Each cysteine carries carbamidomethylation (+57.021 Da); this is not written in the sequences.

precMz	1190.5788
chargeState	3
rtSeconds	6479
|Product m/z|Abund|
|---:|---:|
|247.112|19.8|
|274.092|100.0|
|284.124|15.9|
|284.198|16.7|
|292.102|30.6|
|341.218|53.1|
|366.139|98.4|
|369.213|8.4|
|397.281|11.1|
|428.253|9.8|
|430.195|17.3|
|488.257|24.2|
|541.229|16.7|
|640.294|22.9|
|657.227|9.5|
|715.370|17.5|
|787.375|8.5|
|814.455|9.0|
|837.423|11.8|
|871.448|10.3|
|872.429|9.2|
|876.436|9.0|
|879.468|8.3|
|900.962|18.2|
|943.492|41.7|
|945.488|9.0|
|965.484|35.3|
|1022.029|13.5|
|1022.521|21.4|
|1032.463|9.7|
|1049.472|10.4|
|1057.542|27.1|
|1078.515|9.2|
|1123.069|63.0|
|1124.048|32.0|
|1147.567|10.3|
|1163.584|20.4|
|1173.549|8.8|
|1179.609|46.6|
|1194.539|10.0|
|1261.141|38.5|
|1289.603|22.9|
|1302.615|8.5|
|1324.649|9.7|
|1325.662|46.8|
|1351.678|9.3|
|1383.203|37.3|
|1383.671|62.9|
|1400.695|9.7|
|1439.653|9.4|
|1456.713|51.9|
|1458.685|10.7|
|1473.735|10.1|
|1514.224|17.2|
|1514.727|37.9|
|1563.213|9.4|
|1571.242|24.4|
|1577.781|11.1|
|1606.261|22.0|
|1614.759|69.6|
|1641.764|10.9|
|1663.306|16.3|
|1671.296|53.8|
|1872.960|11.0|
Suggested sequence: none found

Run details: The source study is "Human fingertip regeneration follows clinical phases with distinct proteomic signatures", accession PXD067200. Sample from Homo sapiens. Recorded for this sample: material: wound fluid; clinical group: fingertip amputation wound; treatment: silicone finger cap. The peptides result from digestion with trypsin. What were the spectra measured on? Q Exactive HF.